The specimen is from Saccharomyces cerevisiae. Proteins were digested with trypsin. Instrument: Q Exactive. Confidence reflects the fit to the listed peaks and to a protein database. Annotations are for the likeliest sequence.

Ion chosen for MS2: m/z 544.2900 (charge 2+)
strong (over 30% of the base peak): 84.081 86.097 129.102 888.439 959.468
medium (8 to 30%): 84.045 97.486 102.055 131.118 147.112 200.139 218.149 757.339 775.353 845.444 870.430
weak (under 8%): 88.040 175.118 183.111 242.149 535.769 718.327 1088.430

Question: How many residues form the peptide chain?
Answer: It has 11 residues.

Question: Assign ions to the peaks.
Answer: y1 147.112; y2 218.149; y7 718.327; y8 775.353; y9 888.439; y10 959.468; b2 200.139; b9 870.430; y1-H2O 129.102; y8-H2O 757.339; b2-NH3 183.111; prec-NH3++ 535.769; internal-AIG 242.149; imm E-H2O 84.045; imm K-NH3 84.081; imm L/I 86.097; imm E 102.055

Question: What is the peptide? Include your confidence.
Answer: KAIGGAENEAK
Chance of being right: 0.99
Other contenders: n/a

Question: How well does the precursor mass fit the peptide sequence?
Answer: Theoretical m/z 544.2907; mass error -1.4 ppm.

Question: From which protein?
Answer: Serine/threonine-protein phosphatase T (PPT1, P53043), residues 134 to 144.

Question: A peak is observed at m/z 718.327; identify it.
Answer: It is y7 at m/z 718.327: the last 7 residues (GAENEAK), charge 1+.